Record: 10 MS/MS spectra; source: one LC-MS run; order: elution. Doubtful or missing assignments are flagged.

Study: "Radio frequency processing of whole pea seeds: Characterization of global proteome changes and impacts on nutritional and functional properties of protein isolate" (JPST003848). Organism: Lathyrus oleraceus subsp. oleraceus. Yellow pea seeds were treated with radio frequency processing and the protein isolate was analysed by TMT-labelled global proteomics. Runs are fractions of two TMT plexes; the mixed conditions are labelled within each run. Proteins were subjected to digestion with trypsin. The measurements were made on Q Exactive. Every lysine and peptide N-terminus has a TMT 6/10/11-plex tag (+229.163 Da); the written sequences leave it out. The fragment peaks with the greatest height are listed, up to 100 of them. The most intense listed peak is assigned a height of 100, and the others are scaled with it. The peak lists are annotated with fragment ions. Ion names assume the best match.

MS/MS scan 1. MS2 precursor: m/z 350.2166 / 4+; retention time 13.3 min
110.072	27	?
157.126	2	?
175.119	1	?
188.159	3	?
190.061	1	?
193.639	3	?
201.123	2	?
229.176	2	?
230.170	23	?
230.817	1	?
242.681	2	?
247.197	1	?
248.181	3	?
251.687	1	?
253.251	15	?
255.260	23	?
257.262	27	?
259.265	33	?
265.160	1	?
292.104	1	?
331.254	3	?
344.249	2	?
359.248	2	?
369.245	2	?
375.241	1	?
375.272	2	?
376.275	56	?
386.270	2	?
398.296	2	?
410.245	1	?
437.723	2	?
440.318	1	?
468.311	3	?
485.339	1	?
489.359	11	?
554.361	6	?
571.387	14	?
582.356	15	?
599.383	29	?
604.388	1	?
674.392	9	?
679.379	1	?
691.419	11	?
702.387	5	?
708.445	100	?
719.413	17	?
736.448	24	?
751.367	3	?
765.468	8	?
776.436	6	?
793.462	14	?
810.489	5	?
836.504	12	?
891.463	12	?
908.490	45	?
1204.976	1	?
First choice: no reliable match

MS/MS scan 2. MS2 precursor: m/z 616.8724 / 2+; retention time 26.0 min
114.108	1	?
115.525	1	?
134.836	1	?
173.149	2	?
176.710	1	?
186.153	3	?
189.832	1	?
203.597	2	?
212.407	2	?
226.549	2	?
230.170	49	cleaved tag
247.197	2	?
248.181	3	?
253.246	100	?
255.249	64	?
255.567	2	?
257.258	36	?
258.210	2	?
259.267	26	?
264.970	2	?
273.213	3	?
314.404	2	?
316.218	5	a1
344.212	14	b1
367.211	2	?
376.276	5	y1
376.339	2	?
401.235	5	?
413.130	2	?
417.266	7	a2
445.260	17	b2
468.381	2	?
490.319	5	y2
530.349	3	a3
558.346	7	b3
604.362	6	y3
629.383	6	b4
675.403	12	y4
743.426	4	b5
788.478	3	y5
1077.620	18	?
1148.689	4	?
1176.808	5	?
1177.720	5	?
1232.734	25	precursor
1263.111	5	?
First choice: NTIANNK (probable)
Theoretical neutral mass: 1231.7290 Da
Cleavages seen: 6 of 6
Protein match: glutamine--tRNA ligase (KIW84_066056, A0A9D4WII4)
Organism: Pisum sativum

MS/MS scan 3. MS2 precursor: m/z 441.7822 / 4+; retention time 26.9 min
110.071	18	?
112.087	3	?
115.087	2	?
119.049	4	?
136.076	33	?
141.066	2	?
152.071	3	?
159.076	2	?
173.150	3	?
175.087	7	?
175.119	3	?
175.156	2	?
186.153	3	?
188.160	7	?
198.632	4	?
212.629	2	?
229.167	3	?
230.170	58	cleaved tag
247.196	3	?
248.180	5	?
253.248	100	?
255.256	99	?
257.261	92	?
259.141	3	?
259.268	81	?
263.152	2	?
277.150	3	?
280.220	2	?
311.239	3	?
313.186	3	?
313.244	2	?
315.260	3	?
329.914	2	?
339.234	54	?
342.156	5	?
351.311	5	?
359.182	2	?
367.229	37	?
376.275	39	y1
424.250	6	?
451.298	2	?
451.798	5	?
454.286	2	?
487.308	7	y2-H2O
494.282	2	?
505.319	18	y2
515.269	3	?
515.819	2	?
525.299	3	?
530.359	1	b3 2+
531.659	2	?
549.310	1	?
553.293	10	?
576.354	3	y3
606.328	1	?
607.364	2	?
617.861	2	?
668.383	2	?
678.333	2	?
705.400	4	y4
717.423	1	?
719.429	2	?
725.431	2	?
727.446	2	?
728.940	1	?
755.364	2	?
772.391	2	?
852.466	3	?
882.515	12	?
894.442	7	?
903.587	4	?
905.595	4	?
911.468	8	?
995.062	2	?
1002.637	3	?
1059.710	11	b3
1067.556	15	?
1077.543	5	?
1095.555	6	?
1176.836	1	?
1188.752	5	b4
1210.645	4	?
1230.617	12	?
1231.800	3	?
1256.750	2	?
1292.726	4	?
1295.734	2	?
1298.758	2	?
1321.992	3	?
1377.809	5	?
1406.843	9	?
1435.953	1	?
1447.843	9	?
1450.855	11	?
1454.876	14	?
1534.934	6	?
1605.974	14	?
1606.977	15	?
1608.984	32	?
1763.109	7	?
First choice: KKDEAEK (favoured)

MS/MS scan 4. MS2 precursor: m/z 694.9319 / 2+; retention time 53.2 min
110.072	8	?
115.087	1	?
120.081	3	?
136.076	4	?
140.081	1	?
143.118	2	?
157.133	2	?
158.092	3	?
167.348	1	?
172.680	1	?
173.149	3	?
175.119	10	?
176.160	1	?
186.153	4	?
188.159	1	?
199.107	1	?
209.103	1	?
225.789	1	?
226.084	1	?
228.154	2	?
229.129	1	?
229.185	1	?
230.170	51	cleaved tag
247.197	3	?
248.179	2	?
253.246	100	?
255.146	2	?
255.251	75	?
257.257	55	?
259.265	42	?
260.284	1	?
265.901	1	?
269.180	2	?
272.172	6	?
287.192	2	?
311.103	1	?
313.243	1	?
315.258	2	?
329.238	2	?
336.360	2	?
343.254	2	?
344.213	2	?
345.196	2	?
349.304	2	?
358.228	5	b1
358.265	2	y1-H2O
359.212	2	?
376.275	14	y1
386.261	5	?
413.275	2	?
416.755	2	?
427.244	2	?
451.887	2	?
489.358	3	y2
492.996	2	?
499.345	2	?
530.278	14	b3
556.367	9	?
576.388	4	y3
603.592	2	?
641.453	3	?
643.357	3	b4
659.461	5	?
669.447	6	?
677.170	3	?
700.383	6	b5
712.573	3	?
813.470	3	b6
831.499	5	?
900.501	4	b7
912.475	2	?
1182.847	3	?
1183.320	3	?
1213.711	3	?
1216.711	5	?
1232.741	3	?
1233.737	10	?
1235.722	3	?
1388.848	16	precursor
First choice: QGDLGLSLK (probable)
Theoretical neutral mass: 1387.8441 Da
Cleavages seen: 7 of 8
Protein match: Uncharacterized protein (KIW84_058243, A0A9D5AP37)
Organism: Pisum sativum

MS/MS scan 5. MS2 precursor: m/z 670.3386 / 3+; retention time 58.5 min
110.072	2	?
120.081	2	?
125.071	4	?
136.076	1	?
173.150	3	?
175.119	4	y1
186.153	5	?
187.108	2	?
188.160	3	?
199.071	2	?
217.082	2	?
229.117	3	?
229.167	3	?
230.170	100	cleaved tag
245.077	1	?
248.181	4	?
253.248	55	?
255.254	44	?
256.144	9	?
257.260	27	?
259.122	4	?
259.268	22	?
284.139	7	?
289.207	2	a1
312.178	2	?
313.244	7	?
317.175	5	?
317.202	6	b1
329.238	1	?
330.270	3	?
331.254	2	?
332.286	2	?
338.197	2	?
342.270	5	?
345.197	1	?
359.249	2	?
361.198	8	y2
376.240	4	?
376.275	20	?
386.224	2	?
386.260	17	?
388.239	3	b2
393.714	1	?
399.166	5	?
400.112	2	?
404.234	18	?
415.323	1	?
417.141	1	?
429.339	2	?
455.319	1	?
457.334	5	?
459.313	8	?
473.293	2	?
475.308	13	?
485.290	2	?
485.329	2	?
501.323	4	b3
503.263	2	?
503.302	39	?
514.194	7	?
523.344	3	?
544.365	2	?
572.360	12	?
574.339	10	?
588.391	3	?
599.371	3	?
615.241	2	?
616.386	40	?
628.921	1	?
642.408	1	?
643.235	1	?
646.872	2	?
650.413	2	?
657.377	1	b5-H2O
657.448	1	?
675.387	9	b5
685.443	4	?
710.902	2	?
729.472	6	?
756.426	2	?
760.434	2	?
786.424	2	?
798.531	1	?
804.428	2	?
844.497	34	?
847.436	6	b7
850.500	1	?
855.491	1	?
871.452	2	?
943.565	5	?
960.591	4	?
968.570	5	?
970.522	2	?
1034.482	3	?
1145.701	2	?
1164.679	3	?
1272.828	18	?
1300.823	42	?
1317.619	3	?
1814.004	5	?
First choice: SAISSGDM(+15.99)VNVNLDWR (uncertain)

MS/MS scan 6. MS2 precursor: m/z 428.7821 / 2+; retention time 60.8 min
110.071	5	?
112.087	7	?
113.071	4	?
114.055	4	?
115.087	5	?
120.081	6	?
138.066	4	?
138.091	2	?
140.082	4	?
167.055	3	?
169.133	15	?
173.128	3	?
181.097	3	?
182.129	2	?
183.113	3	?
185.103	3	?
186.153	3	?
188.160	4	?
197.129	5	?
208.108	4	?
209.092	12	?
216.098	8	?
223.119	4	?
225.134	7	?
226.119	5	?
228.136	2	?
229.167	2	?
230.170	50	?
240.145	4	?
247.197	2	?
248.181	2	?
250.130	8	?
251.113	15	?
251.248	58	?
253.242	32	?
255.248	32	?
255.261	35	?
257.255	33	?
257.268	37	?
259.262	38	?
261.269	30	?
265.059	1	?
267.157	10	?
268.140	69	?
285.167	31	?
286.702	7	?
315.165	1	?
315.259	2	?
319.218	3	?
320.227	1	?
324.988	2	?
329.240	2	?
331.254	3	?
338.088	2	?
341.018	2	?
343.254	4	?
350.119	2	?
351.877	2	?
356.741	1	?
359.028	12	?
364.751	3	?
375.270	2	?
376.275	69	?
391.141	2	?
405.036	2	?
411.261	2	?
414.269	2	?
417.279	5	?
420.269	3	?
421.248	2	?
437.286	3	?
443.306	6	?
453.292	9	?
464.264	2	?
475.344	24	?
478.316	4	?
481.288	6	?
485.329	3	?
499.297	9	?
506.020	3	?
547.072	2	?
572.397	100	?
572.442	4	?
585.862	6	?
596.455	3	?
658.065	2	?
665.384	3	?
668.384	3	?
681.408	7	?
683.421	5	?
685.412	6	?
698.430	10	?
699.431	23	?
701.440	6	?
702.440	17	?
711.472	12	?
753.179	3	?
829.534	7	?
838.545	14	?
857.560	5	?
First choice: no peptide assigned

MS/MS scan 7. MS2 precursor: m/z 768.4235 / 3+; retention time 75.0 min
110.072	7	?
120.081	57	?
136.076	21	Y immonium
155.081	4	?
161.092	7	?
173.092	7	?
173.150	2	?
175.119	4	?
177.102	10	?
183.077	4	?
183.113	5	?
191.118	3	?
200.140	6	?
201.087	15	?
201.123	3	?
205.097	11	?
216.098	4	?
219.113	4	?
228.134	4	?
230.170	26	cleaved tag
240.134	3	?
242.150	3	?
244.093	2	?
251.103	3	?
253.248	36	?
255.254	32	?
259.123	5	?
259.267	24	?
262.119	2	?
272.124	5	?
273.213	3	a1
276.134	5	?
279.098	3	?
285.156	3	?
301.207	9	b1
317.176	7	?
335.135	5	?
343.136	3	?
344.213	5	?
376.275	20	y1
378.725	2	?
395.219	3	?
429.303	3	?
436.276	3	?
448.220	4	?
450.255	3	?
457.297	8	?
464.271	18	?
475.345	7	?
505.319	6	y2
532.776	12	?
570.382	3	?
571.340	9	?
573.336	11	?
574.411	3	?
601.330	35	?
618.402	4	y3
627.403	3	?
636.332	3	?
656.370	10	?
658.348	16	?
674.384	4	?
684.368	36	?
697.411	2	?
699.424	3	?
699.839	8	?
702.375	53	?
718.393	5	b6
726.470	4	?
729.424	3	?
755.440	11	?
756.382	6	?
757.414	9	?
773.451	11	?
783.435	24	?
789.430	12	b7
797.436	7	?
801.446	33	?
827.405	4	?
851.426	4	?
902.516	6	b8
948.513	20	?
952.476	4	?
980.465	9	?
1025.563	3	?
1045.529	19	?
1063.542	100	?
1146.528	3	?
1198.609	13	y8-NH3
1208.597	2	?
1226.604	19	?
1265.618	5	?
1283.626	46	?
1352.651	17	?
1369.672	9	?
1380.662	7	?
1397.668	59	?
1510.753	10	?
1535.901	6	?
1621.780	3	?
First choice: ATASSAALVSDYVGYLEK (uncertain)

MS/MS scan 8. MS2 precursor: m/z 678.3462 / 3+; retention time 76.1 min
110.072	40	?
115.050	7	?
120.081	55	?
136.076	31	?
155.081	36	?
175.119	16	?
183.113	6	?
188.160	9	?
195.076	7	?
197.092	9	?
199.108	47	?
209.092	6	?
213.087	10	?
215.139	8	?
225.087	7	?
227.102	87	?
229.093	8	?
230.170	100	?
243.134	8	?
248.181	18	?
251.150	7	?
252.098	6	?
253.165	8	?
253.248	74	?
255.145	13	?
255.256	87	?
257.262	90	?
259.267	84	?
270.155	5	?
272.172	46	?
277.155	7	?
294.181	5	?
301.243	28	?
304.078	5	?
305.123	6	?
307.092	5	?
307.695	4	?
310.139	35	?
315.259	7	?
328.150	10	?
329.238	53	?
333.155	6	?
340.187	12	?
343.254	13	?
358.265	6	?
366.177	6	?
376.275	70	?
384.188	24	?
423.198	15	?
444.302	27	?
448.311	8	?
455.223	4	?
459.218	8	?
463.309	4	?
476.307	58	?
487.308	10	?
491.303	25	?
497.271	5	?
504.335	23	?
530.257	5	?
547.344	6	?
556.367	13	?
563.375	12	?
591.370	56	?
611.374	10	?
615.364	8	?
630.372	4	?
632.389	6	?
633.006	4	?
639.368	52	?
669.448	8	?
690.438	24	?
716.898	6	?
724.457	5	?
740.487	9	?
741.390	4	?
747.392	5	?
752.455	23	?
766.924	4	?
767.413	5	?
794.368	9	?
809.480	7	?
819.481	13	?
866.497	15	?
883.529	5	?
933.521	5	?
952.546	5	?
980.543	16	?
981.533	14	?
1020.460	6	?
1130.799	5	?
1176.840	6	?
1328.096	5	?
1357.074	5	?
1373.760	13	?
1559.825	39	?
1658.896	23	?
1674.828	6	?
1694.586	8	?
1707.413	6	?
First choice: unknown

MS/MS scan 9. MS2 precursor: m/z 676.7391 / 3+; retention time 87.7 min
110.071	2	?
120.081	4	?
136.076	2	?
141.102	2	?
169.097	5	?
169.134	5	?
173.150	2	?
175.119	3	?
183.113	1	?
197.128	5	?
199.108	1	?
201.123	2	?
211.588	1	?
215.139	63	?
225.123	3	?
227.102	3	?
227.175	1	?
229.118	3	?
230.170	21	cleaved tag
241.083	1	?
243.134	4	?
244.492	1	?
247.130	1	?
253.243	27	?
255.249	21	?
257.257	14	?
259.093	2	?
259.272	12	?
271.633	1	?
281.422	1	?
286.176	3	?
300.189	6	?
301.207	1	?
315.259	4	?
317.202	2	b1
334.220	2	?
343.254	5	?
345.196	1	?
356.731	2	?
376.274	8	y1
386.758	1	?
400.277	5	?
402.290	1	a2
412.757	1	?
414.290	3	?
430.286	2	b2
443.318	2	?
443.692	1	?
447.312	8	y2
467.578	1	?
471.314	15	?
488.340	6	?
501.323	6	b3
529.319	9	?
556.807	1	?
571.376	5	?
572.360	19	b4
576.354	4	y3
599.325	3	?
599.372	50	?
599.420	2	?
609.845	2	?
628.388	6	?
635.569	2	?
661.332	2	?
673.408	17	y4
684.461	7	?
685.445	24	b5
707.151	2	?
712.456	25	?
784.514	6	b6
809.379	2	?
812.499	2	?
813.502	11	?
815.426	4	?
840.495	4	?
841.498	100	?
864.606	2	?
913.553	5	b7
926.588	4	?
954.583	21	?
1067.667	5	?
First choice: SIAALVEELSIPEAK (secure)
Theoretical neutral mass: 2027.1920 Da
Cleavages seen: 11 of 14
Protein match: Mevalonate kinase (KIW84_030483, A0A9D4XT80)
Organism: Pisum sativum

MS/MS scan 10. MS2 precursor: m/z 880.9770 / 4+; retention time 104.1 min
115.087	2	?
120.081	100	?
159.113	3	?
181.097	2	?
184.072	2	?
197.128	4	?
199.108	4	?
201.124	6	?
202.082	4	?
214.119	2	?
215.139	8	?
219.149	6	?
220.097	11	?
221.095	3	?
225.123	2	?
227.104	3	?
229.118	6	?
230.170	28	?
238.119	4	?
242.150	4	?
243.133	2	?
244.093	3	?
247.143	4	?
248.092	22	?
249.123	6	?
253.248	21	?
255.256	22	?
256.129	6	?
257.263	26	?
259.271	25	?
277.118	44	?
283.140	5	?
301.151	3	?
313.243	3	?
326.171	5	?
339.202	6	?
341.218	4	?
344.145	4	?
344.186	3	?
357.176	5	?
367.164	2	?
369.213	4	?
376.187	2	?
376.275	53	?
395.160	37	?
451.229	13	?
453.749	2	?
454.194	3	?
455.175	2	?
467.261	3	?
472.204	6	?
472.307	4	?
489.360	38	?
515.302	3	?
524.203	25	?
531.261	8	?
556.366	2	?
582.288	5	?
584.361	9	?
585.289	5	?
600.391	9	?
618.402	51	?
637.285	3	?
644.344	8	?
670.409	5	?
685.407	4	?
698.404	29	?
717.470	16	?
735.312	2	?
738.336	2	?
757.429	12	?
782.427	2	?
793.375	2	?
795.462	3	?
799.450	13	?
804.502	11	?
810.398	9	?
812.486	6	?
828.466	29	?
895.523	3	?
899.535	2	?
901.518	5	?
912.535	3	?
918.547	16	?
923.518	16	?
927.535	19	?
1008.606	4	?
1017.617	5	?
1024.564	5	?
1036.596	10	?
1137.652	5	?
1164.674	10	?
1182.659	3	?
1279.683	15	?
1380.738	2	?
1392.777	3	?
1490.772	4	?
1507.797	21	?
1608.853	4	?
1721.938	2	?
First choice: unknown